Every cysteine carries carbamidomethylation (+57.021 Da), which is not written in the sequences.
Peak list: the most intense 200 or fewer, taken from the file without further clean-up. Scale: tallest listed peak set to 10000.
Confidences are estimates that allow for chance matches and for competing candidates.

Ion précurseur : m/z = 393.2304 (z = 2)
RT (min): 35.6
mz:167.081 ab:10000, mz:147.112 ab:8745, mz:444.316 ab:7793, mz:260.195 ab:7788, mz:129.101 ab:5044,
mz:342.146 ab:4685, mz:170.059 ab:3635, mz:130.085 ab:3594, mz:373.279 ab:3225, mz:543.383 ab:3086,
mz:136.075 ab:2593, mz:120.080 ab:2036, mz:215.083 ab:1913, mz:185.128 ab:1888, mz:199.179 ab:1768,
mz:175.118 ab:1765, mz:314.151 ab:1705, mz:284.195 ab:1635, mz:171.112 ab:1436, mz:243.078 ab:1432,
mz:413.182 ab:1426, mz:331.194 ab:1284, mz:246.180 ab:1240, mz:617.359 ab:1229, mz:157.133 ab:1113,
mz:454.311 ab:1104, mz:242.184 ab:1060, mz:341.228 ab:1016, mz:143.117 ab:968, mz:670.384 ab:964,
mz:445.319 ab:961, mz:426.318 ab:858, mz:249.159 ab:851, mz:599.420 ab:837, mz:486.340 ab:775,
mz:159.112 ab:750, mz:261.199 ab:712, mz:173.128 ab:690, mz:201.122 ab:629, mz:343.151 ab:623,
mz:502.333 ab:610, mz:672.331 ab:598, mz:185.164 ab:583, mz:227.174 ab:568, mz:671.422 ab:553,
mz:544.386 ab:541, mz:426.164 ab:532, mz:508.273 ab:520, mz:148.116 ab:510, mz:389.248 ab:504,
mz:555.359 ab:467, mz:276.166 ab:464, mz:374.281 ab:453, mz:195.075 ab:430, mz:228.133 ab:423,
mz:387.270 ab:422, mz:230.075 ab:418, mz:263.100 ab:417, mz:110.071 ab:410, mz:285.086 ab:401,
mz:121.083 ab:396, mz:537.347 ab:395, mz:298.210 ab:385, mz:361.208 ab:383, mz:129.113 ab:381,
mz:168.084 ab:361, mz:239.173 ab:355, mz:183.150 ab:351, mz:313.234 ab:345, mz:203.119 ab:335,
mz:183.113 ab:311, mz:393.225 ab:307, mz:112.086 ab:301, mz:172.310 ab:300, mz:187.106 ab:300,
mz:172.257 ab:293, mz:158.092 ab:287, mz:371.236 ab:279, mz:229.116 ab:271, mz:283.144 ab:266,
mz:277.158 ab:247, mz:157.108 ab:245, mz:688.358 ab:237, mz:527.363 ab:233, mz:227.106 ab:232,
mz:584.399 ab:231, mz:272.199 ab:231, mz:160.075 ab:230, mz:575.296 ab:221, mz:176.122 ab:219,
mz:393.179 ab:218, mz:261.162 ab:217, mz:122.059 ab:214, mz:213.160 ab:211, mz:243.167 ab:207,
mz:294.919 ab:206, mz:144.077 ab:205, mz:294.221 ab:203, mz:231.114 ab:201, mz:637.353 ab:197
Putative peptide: [-17.0265]-QVMALLK (prob. 0.55); alternatively [-17.0265]-QMVALLK (prob. 0.35)
The order of two neighbouring residues is in doubt.
Fragment matches (best match):
ion	m/z
y1	147.112
y4	444.316
y2	260.195
y1-H2O	129.101
b3	342.146
y1-NH3	130.085
y3	373.279
a3	314.151
b4	413.182
y2-H2O	242.184
y4+i	445.319
y2+i	261.199
b3+i	343.151
y1+i	148.116
y3+i	374.281
internal ALL	298.210
a2	183.113
y2-NH3	243.167

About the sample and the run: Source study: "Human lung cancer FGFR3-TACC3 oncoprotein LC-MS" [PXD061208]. The sample is from Homo sapiens. Sample conditions: strain: A549; material: cell lysate immunoprecipitate; extract: anti-FLAG immunoprecipitation. Cleavage enzyme: trypsin. Fragment spectra were generated by HCD and measured on Orbitrap Exploris 480.